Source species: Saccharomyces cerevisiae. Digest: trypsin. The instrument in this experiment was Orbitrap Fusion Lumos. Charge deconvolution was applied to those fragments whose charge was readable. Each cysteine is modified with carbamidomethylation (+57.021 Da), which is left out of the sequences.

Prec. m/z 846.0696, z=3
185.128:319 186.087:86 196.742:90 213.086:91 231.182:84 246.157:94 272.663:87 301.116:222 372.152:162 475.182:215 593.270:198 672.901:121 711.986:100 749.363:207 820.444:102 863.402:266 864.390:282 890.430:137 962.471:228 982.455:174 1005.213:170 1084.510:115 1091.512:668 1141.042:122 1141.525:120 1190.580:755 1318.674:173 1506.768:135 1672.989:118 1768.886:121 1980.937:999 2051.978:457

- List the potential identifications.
  IAANDAPDFDSTKVEVNGVSMEAR (secure)

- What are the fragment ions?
  b2 (185.128); int. AN (186.087); int. PD (213.086); y2 (246.157); int. AND (301.116); int. AAND (372.152); int. PDFD (475.182); y5 (593.270); y7 (749.363); y8 (863.402); y9 (962.471); y18-NH3++ (982.455); y10 (1091.512); y21++ (1141.042); y11 (1190.580); y12 (1318.674); y14 (1506.768); y16 (1768.886); y18 (1980.937); y19 (2051.978)